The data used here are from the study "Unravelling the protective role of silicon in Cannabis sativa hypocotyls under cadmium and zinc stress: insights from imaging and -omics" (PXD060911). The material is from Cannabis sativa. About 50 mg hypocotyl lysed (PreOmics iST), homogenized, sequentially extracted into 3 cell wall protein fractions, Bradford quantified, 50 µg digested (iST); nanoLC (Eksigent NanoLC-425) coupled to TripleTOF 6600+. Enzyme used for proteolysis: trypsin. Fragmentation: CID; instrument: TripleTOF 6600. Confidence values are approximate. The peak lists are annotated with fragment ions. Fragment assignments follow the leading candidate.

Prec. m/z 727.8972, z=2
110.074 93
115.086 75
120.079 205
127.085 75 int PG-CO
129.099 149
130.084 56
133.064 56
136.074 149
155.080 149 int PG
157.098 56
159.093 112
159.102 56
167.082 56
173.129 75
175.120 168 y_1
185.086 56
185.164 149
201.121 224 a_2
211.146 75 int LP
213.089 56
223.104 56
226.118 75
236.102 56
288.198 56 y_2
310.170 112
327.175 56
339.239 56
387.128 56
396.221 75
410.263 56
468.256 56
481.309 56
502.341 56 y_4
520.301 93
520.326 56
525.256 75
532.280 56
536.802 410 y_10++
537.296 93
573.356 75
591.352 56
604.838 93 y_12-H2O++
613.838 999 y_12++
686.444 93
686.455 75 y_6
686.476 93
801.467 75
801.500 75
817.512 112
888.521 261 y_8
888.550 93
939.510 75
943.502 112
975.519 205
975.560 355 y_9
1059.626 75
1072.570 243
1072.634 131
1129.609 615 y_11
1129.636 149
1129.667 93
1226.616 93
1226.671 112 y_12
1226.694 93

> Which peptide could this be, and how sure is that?
DLPGPSSDLATLIR (0.99)

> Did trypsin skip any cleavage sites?
Missed cleavages: none.

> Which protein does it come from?
Peroxidase (A0A803QJ77), residues 136 to 149.

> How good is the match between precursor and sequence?
The calculated m/z comes out at 727.8961, for an error of +1.5 ppm.